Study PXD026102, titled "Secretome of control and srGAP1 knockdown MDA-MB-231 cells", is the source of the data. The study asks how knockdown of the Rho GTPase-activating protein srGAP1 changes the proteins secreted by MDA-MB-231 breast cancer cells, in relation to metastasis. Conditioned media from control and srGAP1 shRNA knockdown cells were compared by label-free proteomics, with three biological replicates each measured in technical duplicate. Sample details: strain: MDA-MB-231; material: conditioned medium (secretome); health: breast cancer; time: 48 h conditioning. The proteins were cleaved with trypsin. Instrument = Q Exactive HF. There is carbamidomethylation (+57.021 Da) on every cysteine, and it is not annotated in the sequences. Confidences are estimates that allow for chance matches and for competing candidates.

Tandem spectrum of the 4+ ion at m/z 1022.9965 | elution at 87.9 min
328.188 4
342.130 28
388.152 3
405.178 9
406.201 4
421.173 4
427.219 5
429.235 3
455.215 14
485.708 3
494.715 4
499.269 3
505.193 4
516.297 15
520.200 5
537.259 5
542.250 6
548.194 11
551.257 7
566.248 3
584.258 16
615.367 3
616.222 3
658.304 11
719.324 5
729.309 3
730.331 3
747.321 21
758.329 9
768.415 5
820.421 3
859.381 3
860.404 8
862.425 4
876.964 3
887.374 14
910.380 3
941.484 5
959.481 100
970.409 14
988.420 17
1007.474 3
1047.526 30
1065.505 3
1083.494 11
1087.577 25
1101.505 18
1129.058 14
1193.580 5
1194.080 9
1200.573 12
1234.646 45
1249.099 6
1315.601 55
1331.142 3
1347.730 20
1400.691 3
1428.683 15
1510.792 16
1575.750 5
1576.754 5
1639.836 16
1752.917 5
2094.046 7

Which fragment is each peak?
516.297 -> y4, 615.367 -> y5, 862.425 -> y7, 959.481 -> y8, 1087.577 -> y9, 1234.646 -> y10, 1347.730 -> y11, 1510.792 -> y12, 1639.836 -> y13, 820.421 -> y13^2, 1752.917 -> y14, 876.964 -> y14^2, 941.484 -> y15^2, 2094.046 -> y17, 1047.526 -> y17^2, 1129.058 -> y18^2, 1193.580 -> y19^2, 1331.142 -> y21^2, 548.194 -> b4, 758.329 -> b6, 887.374 -> b7, 988.420 -> b8, 494.715 -> b8^2, 1101.505 -> b9, 551.257 -> b9^2, 1200.573 -> b10, 1315.601 -> b11, 658.304 -> b11^2, 1428.683 -> b12, 1575.750 -> b13, 499.269 -> y4-17, 1249.099 -> y20-17^2, 970.409 -> b8-18, 485.708 -> b8-18^2, 1083.494 -> b9-18, 542.250 -> b9-18^2, 520.200 -> a4, 730.331 -> a6, 859.381 -> a7, 1400.691 -> a12, 328.188 -> int(LVD), 342.130 -> int(PDE), 405.178 -> int(FQE), 421.173 -> int(QEY), 429.235 -> int(TLVD), 455.215 -> int(PDEI), 505.193 -> int(EYPD), 584.258 -> int(PDEIE), 747.321 -> int(PDEIEY), 1194.080 -> y19^2 iso1, 1576.754 -> b13 iso1

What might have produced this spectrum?
SYCHPIETLVDIFQEYPDEIEYIFKPSCVPLMR [0.99]